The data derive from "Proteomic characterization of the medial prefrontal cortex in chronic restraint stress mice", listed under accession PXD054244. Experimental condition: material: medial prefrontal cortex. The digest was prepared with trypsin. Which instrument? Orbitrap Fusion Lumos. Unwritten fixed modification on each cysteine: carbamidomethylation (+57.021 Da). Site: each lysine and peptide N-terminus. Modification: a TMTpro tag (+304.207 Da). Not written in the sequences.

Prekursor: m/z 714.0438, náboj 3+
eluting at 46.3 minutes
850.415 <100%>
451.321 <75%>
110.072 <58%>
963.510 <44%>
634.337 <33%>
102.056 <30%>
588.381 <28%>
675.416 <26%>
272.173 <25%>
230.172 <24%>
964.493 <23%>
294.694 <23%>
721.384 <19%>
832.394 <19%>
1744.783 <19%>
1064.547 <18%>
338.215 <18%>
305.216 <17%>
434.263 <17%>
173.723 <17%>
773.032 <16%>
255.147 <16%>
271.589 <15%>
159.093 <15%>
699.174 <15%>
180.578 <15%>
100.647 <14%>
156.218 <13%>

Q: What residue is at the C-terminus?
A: Lysine [K].

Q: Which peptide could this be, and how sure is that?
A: EEASEILEEMSHK
Confidence: almost certain

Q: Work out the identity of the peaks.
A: b(5) at 850.415, y(1) at 451.321, imm(H) at 110.072, b(6) at 963.510, b(3) at 634.337, imm(E) at 102.056, y(2) at 588.381, y(3) at 675.416, y(2)^2 at 294.694, b(4) at 721.384, b(5)-H2O at 832.394, y(6) at 1064.547, y(3)^2 at 338.215, intact tag at 305.216, b(1) at 434.263